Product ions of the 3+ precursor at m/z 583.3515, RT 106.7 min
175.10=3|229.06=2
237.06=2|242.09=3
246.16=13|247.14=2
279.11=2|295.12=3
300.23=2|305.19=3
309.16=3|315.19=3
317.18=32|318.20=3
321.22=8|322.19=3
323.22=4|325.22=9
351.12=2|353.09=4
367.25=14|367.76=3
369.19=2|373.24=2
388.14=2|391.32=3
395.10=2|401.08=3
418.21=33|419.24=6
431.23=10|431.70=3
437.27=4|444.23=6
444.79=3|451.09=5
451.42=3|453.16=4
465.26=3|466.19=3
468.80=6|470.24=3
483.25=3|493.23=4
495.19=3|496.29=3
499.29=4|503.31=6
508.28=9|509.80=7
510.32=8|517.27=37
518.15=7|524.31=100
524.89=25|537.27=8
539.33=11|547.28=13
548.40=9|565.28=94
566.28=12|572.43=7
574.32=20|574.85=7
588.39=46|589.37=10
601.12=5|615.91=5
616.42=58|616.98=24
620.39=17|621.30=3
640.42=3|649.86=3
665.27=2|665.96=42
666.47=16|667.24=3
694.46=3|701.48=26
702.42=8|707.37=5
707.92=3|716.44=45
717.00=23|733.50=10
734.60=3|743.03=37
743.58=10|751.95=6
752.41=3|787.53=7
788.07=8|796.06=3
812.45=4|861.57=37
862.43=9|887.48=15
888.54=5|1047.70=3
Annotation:
175.10  y1
246.16  y2
317.18  y3
418.21  y4
517.27  y5
588.39  y6
701.48  y7
887.48  y8
444.23  y8²⁺
508.28  y9²⁺
565.28  y10²⁺
620.39  b3
733.50  b4
367.25  b4²⁺
861.57  b5
431.23  b5²⁺
1047.70  b6
524.31  b6²⁺
616.42  b8²⁺
665.96  b9²⁺
716.44  b10²⁺
743.03  b11-H2O²⁺
419.24  y4+i
518.15  y5+i
589.37  y6+i
702.42  y7+i
734.60  b4+i
862.43  b5+i
888.54  y8+i
First choice: [+304.2071]-TTLLQWLAVTAAR (0.99)
Modified residues: a TMTpro tag on the N-terminus
Chemical formula: C74[13C]7H135N19[15N]2O21
Error: +0.6 ppm
Backbone bonds with an ion: 10 of 12
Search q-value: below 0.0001
From protein: NACHT domain-containing protein (KY5_5714c, A0A291QGJ9)

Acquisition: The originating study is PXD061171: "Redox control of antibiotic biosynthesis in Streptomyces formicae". The sample was prepared from Streptomyces formicae. Sample conditions: material: whole-cell biomass; medium: SFM agar; time: 5 days growth. Protein digestion was performed with trypsin. Acquisition details: instrument Orbitrap Eclipse, fragmentation CID. The fragment scans are low resolution (about ±0.5 m/z).